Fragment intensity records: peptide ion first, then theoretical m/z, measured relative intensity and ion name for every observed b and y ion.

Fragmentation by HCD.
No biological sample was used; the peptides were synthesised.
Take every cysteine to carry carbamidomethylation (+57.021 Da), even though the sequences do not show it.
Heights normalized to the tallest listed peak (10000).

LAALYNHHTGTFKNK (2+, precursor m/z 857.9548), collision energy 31
147.113: 1020 y1, 185.128: 4788 b2, 256.166: 10000 b3, 261.156: 6353 y2, 369.250: 1971 b4
389.251: 2312 y3, 532.313: 584 b5, 535.281: 660 y9++, 536.319: 1514 y4, 592.302: 780 y10++
673.834: 1689 y11++, 694.388: 2299 y6, 727.881: 1478 b13++, 730.376: 2073 y12++, 765.894: 2119 y13++
783.415: 2181 b7, 784.902: 2554 b14++, 795.436: 3184 y7, 801.413: 1721 y14++, 920.474: 2126 b8
932.495: 4648 y8, 1021.521: 1157 b9, 1069.554: 2367 y9, 1078.543: 652 b10, 1179.591: 696 b11
1183.597: 2925 y10, 1326.659: 818 b12, 1346.660: 2986 y11, 1454.754: 1459 b13

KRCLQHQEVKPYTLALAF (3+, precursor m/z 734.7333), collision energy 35
166.086: 10000 y1, 237.123: 5530 y2, 285.203: 435 b2, 412.221: 3581 b6++, 476.251: 4322 b7++
540.772: 3706 b8++, 558.318: 661 b4, 590.306: 4265 b9++, 654.354: 3001 b10++, 686.377: 2195 b5
690.382: 2404 y12++, 702.880: 813 b11++, 784.412: 1498 b12++, 823.436: 2145 b6, 834.936: 998 b13++
891.478: 1699 b14++, 926.996: 3558 b15++, 951.494: 713 b7, 983.538: 898 b16++, 1080.537: 1400 b8
1179.605: 1592 b9

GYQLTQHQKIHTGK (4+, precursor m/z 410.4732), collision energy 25
147.113: 1065 y1, 204.134: 1099 y2, 221.092: 3967 b2, 221.624: 291 y4++, 278.166: 293 y5++
305.182: 1859 y3, 316.851: 236 y8+++, 342.214: 486 y6++, 349.151: 1227 b3, 359.537: 99 y9+++
393.219: 4370 y10+++, 406.243: 768 y7++, 430.914: 10000 y11+++, 442.241: 1664 y4, 473.600: 2058 y12+++
474.772: 4409 y8++, 498.260: 213 b13+++, 527.955: 140 y13+++, 538.802: 1490 y9++, 555.325: 927 y5
589.325: 7876 y10++, 599.322: 315 b10++, 645.867: 1569 y11++, 683.420: 716 y6, 811.478: 460 y7
948.537: 352 y8

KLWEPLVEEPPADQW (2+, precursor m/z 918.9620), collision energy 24
205.097: 382 y1, 242.186: 184 b2, 333.156: 1213 y2, 428.266: 570 b3, 448.183: 541 y3
519.220: 53 y4, 557.308: 2566 b4, 562.803: 143 b9++, 611.329: 181 b10++, 616.273: 862 y5
654.361: 92 b5, 659.856: 258 b11++, 713.325: 10000 y6, 752.888: 581 b13++, 767.445: 853 b6
816.917: 1835 b14++, 842.368: 707 y7, 866.513: 2656 b7, 971.411: 814 y8, 995.556: 1749 b8
1070.479: 209 y9, 1124.599: 7622 b9, 1221.651: 516 b10, 1280.616: 962 y11, 1318.704: 54 b11
1389.741: 587 b12, 1409.658: 116 y12, 1504.768: 624 b13, 1632.827: 77 b14

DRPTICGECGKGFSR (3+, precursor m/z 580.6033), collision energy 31
175.119: 3828 y1, 262.151: 873 y2, 272.135: 2376 b2, 292.164: 316 b5++, 297.672: 728 y5++
326.182: 1307 y6++, 372.179: 749 b6++, 400.690: 557 b7++, 406.198: 6728 y7++, 409.219: 1393 y3
466.241: 10000 y4, 470.236: 2835 b4, 470.719: 317 y8++, 499.230: 1063 y9++, 579.245: 2764 y10++
583.320: 5823 b5, 594.336: 2127 y5, 651.357: 6741 y6, 666.295: 872 b12++, 686.311: 1054 y12++
734.837: 5088 y13++, 743.350: 2551 b6, 800.372: 3062 b7, 811.388: 5481 y7, 929.415: 4333 b8
940.431: 1016 y8, 997.452: 2263 y9, 1089.445: 825 b9, 1146.467: 1124 b10, 1157.483: 1064 y10

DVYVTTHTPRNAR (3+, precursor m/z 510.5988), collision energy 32
175.119: 239 y1, 215.103: 1125 b2, 307.180: 86 y5++, 357.704: 188 y6++, 378.166: 646 b3
426.233: 406 y7++, 476.757: 993 y8++, 527.281: 6689 y9++, 576.815: 5703 y10++, 613.353: 143 y5
658.347: 10000 y11++, 714.401: 95 y6

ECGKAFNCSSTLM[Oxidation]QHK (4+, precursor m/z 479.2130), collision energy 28
147.113: 3821 y1, 284.172: 1354 y2, 290.081: 1238 b2, 336.679: 1260 y5++, 369.836: 1094 y9+++
387.202: 1689 y6++, 412.230: 3455 y3, 430.718: 4512 y7++, 474.234: 10000 y8++, 542.257: 7676 y14+++
554.250: 7271 y9++, 559.266: 3635 y4, 595.601: 1940 y15+++, 611.271: 3748 y10++, 672.350: 2418 y5
720.324: 2502 y12++, 860.429: 1636 y7

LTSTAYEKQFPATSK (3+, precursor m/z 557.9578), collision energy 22
147.113: 71 y1, 215.139: 2759 b2, 234.145: 64 y2, 252.145: 153 y5++, 325.679: 28 y6++
335.193: 58 y3, 389.708: 61 y7++, 406.230: 31 y4, 447.732: 32 b8++, 453.756: 153 y8++
474.256: 79 b5, 503.282: 768 y5, 511.761: 141 b9++, 518.277: 110 y9++, 585.295: 146 b10++
599.809: 470 y10++, 635.327: 584 y11++, 637.319: 29 b6, 650.351: 191 y6, 685.851: 781 y12++
729.367: 10000 y13++, 766.362: 45 b7, 778.409: 146 y7, 779.891: 3489 y14++, 894.457: 50 b8
1022.515: 53 b9

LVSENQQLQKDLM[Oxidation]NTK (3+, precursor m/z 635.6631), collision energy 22
213.160: 1781 b2, 300.192: 93 b3, 429.234: 31 b4, 433.226: 74 y7++, 497.255: 24 y8++
553.797: 40 y9++, 617.827: 39 y10++, 622.323: 35 y5, 681.856: 75 y11++, 737.350: 28 y6
738.877: 378 y12++, 803.399: 412 y13++, 846.915: 10000 y14++, 896.449: 579 y15++